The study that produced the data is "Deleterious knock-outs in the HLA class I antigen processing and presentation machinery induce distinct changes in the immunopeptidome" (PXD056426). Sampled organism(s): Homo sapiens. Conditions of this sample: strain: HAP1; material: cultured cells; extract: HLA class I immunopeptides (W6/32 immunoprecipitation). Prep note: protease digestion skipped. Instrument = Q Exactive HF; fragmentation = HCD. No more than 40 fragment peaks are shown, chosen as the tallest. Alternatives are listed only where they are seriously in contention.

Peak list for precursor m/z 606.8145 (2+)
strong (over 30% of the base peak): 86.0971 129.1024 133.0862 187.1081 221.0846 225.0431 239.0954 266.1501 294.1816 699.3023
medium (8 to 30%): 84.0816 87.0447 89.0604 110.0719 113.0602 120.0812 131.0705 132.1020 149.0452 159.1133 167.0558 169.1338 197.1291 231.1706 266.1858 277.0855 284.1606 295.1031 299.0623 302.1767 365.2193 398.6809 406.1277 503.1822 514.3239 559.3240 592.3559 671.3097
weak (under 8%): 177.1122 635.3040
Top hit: M(ox)EEPPVPVSVL
Match confidence: 99%
Matched intensity: 40% | Bonds covered: 6 of 10 | Source protein: Polyamine-transporting ATPase 13A2 (ATP13A2, Q9NQ11) | Protein positions: 615-625 | Neutral mass: 1211.614 Da | Order not fixed by the main ion series: M1-E2, P5-V6, P7-S9
Matched peaks: 266.15 (internal-PVS-H2O) | 699.30 (b6) | 294.18 (internal-PPV) | 86.10 (immonium L/I) | 406.13 (b3) | 284.16 (internal-PVS) | 514.32 (y5) | 277.09 (b2) | 231.17 (y2) | 132.10 (y1) | 671.31 (a6) | 503.18 (b4) | 635.30 (b6-CH4SO)